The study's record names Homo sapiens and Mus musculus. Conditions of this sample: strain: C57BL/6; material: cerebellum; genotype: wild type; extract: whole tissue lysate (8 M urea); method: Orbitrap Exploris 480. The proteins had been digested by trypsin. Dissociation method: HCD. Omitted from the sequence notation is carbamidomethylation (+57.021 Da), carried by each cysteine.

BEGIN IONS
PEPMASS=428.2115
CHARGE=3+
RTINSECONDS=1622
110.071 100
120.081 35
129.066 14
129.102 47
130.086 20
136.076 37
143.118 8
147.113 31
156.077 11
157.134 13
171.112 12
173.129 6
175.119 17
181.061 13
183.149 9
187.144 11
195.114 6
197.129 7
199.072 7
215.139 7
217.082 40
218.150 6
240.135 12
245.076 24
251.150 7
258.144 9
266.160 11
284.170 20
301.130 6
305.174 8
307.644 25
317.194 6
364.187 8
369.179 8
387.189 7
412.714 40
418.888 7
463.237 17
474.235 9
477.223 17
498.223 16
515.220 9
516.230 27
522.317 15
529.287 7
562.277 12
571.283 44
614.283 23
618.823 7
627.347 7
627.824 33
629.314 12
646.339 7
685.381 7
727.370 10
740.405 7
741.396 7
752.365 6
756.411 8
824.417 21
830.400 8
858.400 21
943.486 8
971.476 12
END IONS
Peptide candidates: {"DELTPLHCAAR": "high"}
Formula: C53H87N17O18S
Calculated mass: 1281.6136 Da
Precursor error: -0.7 ppm
Bond coverage: 8 of 10
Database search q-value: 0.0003
Measured neutral mass: 1281.613 Da
Residues whose order the peaks leave open: D1-E2
Labelled peaks: 175.119 [y(1)] | 317.194 [y(3)] | 477.223 [y(4)] | 614.283 [y(5)] | 307.644 [y(5)(2+)] | 727.370 [y(6)] | 364.187 [y(6)(2+)] | 824.417 [y(7)] | 412.714 [y(7)(2+)] | 463.237 [y(8)(2+)] | 245.076 [b(2)] | 217.082 [a(2)] | 110.071 [imm H]
Probably mixed in: KEEELQGALARGDDETLHK (5+, m/z 428.62): 147.113 [y(1)] | 258.144 [b(2)] | 284.170 [y(2)] | 387.189 [b(3)] | 516.230 [b(4)] | 627.347 [y(5)] | 629.314 [b(5)]